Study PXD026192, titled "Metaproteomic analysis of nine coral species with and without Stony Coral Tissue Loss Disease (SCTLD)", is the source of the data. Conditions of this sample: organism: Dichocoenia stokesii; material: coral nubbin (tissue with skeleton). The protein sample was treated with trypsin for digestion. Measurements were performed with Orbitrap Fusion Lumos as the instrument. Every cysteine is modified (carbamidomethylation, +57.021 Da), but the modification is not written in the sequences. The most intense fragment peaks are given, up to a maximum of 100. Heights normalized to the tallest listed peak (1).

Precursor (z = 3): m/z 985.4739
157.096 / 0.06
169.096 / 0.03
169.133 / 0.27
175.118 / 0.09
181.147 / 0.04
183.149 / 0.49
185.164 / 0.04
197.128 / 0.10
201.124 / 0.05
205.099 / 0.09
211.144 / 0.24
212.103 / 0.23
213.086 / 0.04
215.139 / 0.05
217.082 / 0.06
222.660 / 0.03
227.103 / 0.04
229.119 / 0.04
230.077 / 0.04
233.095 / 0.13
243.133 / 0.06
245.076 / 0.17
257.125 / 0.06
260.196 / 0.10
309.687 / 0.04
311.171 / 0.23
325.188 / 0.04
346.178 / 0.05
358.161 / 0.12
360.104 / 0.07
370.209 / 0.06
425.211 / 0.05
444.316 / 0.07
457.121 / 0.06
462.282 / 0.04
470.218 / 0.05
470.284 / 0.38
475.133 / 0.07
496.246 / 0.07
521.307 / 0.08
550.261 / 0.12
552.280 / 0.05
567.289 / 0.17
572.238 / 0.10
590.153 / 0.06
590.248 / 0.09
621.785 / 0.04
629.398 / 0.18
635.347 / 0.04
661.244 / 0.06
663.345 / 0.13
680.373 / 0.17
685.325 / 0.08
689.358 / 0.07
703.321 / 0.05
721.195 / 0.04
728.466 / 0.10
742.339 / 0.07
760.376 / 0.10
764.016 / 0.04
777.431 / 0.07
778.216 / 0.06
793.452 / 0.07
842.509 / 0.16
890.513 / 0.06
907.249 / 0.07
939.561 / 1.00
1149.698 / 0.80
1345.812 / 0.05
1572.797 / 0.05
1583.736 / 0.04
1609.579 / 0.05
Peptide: TMLEDLGMDEDDDEPVPLPNVNAAILK - fairly high
Modifications: none; Elemental formula: C126H204N30O47S2; Calculated monoisotopic mass: 2953.3937 Da; Precursor mass error: +2.1 ppm; Intensity explained: 76%; Bonds covered: 11 of 26; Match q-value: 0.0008; Order taken from the database: T1-M2, E4-D5, L6-E14, P15-V16, P17-L18, N22-A23, A24-I25, L26-K27
Peak identities:
| m/z | ion |
|---|---|
| 169.13 | PV-CO internal |
| 183.15 | PL-CO internal |
| 197.13 | PV internal |
| 201.12 | DL-CO internal |
| 205.10 | a(2) |
| 211.14 | PL internal |
| 212.10 | PN internal |
| 215.14 | LE-CO internal |
| 217.08 | ED-CO internal |
| 222.66 | y(4)^2 |
| 227.10 | EP internal |
| 229.12 | DL internal |
| 233.10 | b(2) |
| 243.13 | LE internal |
| 245.08 | ED internal |
| 257.13 | NAA internal |
| 260.20 | y(2) |
| 311.17 | PNV internal |
| 325.19 | LPN internal |
| 346.18 | b(3) |
| 358.16 | LED internal |
| 360.10 | DED internal |
| 370.21 | NAAI internal |
| 425.21 | PNVN internal |
| 444.32 | y(4) |
| 470.28 | y(9)^2 |
| 475.13 | DEDD internal |
| 521.31 | PLPNV internal |
| 567.29 | PNVNAA internal |
| 572.24 | b(5)-H2O |
| 590.25 | b(5) |
| 629.40 | y(6) |
| 635.35 | PLPNVN internal |
| 685.33 | b(6)-H2O |
| 728.47 | y(7) |
| 742.34 | b(7)-H2O |
| 842.51 | y(8) |
| 939.56 | y(9) |
| 1149.70 | y(11) |
| 1345.81 | y(13) |
| 1609.58 | b(14) |